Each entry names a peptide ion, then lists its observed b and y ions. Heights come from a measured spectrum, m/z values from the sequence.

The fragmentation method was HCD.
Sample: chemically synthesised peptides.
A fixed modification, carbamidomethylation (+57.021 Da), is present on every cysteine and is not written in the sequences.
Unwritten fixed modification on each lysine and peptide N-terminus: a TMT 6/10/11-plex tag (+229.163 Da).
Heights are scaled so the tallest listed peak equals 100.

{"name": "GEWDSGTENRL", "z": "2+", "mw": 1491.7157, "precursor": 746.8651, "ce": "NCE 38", "msms": {"287.192": [26, "b1"],"288.203": [12, "y2"],"402.246": [74, "y3"],"416.234": [65, "b2"],"531.289": [5, "y4"],"602.314": [14, "b3"],"632.336": [2, "y5"],"681.318": [21, "b10++"],"689.358": [7, "y6"],"717.341": [100, "b4"],"776.390": [79, "y7"],"804.373": [12, "b5"],"861.394": [14, "b6"],"891.417": [7, "y8"],"962.442": [12, "b7"],"1077.496": [12, "y9"],"1091.484": [19, "b8"],"1205.527": [7, "b9"],"1206.539": [7, "y10"]}}

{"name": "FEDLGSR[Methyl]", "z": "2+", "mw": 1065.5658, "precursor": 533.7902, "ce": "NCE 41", "msms": {"189.135": [59, "y1"],"276.167": [5, "y2"],"333.188": [9, "y3"],"377.239": [18, "b1"],"446.272": [100, "y4"],"506.281": [22, "b2"],"561.299": [15, "y5"],"621.308": [96, "b3"],"690.342": [10, "y6"],"734.392": [13, "b4"],"791.414": [19, "b5"],"878.446": [5, "b6"]}}

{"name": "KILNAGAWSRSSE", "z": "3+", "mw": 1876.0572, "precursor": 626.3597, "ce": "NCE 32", "msms": {"148.060": [17, "y1"],"235.092": [17, "y2"],"294.218": [56, "b1++"],"322.124": [6, "y3"],"350.760": [80, "b2++"],"376.172": [2, "y6++"],"407.302": [100, "b3++"],"464.323": [95, "b4++"],"478.226": [4, "y4"],"499.842": [47, "b5++"],"528.352": [50, "b6++"],"563.871": [86, "b7++"],"565.258": [13, "y5"],"587.428": [10, "b1"],"656.911": [30, "b8++"],"700.427": [15, "b9++"],"751.337": [18, "y6"],"822.374": [10, "y7"],"879.396": [34, "y8"],"927.639": [2, "b4"],"950.433": [21, "y9"],"1064.476": [32, "y10"],"1126.735": [4, "b7"],"1177.560": [16, "y11"],"1290.644": [8, "y12"]}}

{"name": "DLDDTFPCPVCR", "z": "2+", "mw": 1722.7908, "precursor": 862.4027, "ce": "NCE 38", "msms": {"175.119": [44, "y1"],"335.150": [14, "y2"],"345.197": [87, "b1"],"434.218": [1, "y3"],"458.281": [20, "b2"],"531.271": [31, "y4"],"573.308": [61, "b3"],"688.335": [100, "b4"],"691.301": [6, "y5"],"788.354": [49, "y6"],"789.383": [58, "b5"],"935.423": [21, "y7"],"936.451": [57, "b6"],"1033.504": [2, "b7"],"1036.470": [70, "y8"],"1151.497": [37, "y9"],"1193.535": [13, "b8"],"1266.524": [12, "y10"],"1379.608": [16, "y11"],"1389.656": [2, "b10"],"1549.686": [4, "b11"]}}

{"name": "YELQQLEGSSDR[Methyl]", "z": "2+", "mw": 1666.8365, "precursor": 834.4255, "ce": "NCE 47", "msms": {"189.135": [100, "y1"],"304.162": [6, "y2"],"391.194": [4, "y3"],"393.234": [51, "b1"],"478.226": [4, "y4"],"522.276": [83, "b2"],"535.247": [20, "y5"],"635.360": [27, "b3"],"664.290": [3, "y6"],"763.419": [19, "b4"],"777.374": [2, "y7"],"891.477": [6, "b5"],"1004.561": [1, "b6"],"1146.575": [1, "y10"]}}